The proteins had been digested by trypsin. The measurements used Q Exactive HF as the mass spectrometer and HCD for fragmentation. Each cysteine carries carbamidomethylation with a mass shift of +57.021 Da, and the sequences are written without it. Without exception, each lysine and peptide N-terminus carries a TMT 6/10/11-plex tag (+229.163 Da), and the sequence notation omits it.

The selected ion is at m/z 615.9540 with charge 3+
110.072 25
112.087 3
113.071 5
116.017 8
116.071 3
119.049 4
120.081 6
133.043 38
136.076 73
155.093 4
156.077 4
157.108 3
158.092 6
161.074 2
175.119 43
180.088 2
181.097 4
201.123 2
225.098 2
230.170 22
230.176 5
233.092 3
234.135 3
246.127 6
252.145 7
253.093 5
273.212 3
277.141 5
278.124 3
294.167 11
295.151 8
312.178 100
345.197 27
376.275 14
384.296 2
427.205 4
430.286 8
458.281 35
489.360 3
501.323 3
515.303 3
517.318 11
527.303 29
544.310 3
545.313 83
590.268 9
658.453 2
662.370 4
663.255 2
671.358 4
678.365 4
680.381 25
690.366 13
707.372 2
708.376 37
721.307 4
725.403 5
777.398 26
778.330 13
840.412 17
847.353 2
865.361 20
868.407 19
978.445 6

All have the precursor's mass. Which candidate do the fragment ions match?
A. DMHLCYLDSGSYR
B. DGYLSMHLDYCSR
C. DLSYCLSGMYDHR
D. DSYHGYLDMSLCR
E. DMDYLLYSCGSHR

The answer is C.

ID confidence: 99%
Labelled peaks: imm H = 110.072 | imm R-NH3 = 112.087 | imm C(cam) = 133.043 | imm Y = 136.076 | y1-H2O = 157.108 | y1-NH3 = 158.092 | y1 = 175.119 | int. LS = 201.123 | int. DH-CO = 225.098 | intact tag = 230.170 | int. DH = 253.093 | y2-H2O = 294.167 | y2-NH3 = 295.151 | y2 = 312.178 | b1 = 345.197 | y3 = 427.205 | a2 = 430.286 | b2 = 458.281 | a3 = 517.318 | b3-H2O = 527.303 | b3 = 545.313 | y4 = 590.268 | a4 = 680.381 | b4-H2O = 690.366 | b4 = 708.376 | y5 = 721.307 | y6 = 778.330 | a5 = 840.412 | y7-H2O = 847.353 | y7 = 865.361 | b5 = 868.407 | y8 = 978.445